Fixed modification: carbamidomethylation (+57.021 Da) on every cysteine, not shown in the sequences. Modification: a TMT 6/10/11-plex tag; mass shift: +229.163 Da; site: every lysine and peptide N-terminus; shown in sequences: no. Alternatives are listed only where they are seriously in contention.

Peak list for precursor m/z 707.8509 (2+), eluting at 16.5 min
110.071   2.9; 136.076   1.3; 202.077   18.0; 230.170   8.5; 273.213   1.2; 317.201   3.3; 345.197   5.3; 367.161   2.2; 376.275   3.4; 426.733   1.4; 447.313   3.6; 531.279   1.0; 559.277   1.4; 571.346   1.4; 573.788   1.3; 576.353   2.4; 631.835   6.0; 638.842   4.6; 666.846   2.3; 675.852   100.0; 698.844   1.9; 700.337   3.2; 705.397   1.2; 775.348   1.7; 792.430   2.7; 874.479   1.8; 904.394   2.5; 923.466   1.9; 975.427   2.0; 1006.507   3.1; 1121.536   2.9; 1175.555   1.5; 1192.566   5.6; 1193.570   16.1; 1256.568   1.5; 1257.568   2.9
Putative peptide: DM(ox)MSEEAK [likely] or DMM(ox)SEEAK [long shot]
Neutral mass: 1413.687 Da
Interpreted peaks (best match): 376.275 y1, 447.313 y2, 576.353 y3, 705.397 y4, 792.430 y5, 923.466 y6, 345.197 b1, 1006.507 y7-CH4SO, 559.277 b3-CH4SO, 775.348 b5-CH4SO, 904.394 b6-CH4SO, 975.427 b7-CH4SO, 317.201 a1, 675.852 p-CH4SO²⁺, 698.844 p-H2O²⁺, 230.170 cleaved tag

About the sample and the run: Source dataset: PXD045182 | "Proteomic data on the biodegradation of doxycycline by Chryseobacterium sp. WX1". Taxonomy: Chryseobacterium sp. P567. Experimental condition: strain: WX1; material: cells; time: 24 h; medium: doxycycline degradation medium. Digestion enzyme: trypsin. These are HCD spectra acquired on Orbitrap Exploris 480.